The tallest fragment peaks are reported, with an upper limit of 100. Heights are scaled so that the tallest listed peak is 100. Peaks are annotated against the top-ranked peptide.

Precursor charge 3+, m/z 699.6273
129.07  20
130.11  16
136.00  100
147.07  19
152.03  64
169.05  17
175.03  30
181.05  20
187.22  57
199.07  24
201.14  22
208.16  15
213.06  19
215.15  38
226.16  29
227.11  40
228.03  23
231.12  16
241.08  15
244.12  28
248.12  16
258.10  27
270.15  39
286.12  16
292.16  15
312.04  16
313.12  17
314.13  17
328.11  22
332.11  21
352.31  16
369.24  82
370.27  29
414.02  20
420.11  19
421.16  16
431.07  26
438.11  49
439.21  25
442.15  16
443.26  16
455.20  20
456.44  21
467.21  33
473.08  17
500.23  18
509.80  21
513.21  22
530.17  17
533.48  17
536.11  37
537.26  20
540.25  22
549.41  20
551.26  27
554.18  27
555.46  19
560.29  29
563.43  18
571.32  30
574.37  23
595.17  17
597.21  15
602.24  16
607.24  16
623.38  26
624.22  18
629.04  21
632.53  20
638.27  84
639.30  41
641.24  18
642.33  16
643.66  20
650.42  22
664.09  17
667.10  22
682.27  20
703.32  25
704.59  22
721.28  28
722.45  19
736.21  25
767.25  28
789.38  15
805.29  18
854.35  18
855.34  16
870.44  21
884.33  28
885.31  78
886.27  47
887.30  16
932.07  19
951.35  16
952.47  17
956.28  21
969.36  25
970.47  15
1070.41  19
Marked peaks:
| m/z | ion |
|---|---|
| 175.03 | y1 |
| 369.24 | y3 |
| 536.11 | y4 |
| 736.21 | y6 |
| 952.47 | y8 |
| 270.15 | b2 |
| 438.11 | y4-H3PO4 |
| 551.26 | y5-H3PO4 |
| 638.27 | y6-H3PO4 |
| 554.18 | b5-H3PO4 |
| 641.24 | b6-H3PO4 |
| 721.28 | b6-H2O |
| 884.33 | b7-H2O |
| 885.31 | b7-NH3 |
| 129.07 | a1 |
| 467.21 | b4-H2O or b8-H3PO4++ |
| 667.10 | prec-H3PO4+++ |
| 136.00 | imm Y |
| 639.30 | y6-H3PO4 M+1 |
| 886.27 | b7-NH3 M+1 |
Top candidate: RLSQS(ph)SYQDSESLS(ph)PPR (confidence 40%); RLS(ph)QSSYQDSESLS(ph)PPR (confidence 30%); RLSQSS(ph)YQDSESLS(ph)PPR (confidence 25%)
Too few site-determining ions to place the modification firmly.
Measured neutral mass: 2095.860 Da

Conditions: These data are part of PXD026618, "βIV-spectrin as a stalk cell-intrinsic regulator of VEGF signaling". Origin (species): Mus musculus. Sample details: material: endothelial cells; extract: phosphopeptide enrichment, TiO2. Measurements were performed with Orbitrap Fusion Lumos as the instrument. Low-resolution MS/MS; allow 0.5 m/z on fragment masses.